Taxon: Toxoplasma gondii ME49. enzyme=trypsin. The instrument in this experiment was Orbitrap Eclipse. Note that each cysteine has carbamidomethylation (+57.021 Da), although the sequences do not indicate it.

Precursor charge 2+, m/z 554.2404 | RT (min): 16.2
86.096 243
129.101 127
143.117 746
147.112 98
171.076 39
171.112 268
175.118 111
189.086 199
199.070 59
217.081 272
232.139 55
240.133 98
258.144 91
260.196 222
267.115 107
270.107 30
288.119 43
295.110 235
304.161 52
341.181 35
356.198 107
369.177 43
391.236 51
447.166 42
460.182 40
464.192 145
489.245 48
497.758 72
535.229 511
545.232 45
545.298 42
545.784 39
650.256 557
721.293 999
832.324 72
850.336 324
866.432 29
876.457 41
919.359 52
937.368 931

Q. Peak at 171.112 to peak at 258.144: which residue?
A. The two peaks differ by 87.032; this matches serine (S), residue mass 87.032.

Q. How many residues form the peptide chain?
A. 10 residues.

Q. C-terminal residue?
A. R, arginine.

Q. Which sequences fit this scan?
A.
* GLSEADACER (very strong)

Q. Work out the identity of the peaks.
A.
721.29: y6
937.37: y8
143.12: a2
650.26: y5
535.23: y4
850.34: y7
217.08: internal-SE
171.11: b2
86.10: imm(L/I)
189.09: internal-SE-CO
464.19: y3
175.12: y1
240.13: b3-H2O
258.14: b3
832.32: y7-H2O
199.07: internal-SE-H2O
304.16: y2
919.36: y8-H2O
545.23: precursor-H2O(2+)
288.12: internal-SEA
369.18: b4-H2O
447.17: y3-NH3
460.18: y8-H2O(2+)
270.11: internal-SEA-H2O

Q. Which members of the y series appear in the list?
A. y1, y2, y3, y4, y5, y6, y7 and y8.

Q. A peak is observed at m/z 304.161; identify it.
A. Peak m/z 304.161 -> y2: the last 2 residues (ER), charge 1+.

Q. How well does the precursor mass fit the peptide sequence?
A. m/z calculated: 554.2404. Resulting error: 0.0 ppm.